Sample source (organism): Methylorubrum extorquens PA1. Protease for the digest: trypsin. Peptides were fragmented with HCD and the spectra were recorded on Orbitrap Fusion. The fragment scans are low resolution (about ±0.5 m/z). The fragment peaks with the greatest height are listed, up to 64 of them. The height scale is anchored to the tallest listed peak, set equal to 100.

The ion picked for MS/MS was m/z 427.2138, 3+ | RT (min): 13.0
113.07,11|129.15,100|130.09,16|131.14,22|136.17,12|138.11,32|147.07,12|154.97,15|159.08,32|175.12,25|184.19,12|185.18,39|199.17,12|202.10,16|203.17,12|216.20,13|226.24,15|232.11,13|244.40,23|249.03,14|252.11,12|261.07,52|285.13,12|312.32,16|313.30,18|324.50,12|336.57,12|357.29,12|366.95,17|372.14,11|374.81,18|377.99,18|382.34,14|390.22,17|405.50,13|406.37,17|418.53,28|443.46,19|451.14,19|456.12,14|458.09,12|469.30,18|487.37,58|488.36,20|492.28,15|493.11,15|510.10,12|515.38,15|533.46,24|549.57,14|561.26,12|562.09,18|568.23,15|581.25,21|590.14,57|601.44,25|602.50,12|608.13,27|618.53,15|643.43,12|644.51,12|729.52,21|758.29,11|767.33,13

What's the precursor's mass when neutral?
1278.620 Da, which is the difference m/z − 1.00728 multiplied by 3.

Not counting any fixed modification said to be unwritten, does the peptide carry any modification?
No.

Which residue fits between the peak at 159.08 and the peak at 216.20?
A residue mass of 57.02, that of glycine (G), matches the observed gap of 57.12.

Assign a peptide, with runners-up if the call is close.
* TGGSTFKNPEGGK, near certain

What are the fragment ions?
129.15 y1-H2O, 131.14 a2 or y3^2, 159.08 b2, 216.20 b3, 261.07 y3, 390.22 y4, 469.30 y5-H2O, 487.37 y5, 488.36 y5 M+1, 590.14 y12^2, 601.44 y6, 602.50 y6 M+1, 729.52 y7